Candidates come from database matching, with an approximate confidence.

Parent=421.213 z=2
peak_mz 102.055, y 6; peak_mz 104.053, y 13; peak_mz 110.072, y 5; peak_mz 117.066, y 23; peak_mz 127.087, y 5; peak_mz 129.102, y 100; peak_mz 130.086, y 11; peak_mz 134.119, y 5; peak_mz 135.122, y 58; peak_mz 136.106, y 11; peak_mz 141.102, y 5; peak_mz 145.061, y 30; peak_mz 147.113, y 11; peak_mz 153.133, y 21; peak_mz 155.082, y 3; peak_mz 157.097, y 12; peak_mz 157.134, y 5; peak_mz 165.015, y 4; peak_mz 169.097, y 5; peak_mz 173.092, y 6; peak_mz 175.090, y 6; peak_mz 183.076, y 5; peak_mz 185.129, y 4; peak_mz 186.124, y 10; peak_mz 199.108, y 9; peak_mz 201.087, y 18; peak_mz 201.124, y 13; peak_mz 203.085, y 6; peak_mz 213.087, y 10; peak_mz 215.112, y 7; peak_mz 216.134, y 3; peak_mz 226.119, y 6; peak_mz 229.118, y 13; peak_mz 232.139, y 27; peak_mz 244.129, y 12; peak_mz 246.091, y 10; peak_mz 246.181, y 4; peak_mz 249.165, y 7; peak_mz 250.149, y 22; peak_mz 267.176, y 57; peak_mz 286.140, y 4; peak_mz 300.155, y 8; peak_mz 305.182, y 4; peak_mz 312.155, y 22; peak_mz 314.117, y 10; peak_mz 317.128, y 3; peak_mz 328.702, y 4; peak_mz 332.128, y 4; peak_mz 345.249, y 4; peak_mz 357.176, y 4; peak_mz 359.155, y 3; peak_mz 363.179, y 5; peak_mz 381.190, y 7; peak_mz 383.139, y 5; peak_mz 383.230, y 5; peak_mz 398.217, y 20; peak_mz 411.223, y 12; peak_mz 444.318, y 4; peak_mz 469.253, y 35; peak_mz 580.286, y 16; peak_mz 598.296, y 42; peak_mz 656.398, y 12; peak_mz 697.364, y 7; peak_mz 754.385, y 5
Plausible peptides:
1. SGVEAMNK[+6.0201]: 99%
PTMs: a heavy SILAC label on K8
Elemental formula: C27[13C]6H58N10O13S
Theoretical neutral mass: 840.4107 Da
Matched intensity: 52%
Backbone bonds with an ion: 7 of 7
Taxon: Mus musculus
Observed mass: 840.411 Da
Order not shown by the fragments: none
Annotated peaks: 102.055 is imm(E) | 104.053 is imm(M) | 117.066 is a2 | 135.122 is y1-H2O | 136.106 is y1-NH3 | 145.061 is b2 | 153.133 is y1 | 216.134 is a3 | 226.119 is b3-H2O | 244.129 is b3 | 249.165 is y2-H2O | 250.149 is y2-NH3 | 267.176 is y2 | 286.140 is int(GVE) | 300.155 is int(VEA) | 314.117 is int(EAM-H2O) | 317.128 is int(AMN) | 332.128 is int(EAM) | 357.176 is int(GVEA) | 381.190 is y3-NH3 | 398.217 is y3 | 469.253 is y4 | 580.286 is y5-H2O | 598.296 is y5 | 697.364 is y6 | 754.385 is y7

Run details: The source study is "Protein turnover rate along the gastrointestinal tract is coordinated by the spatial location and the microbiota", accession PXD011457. The sample was obtained from Mus musculus. Recorded for this sample: treatment: germ-free. Protein digestion was performed with trypsin. Which fragmentation method? HCD.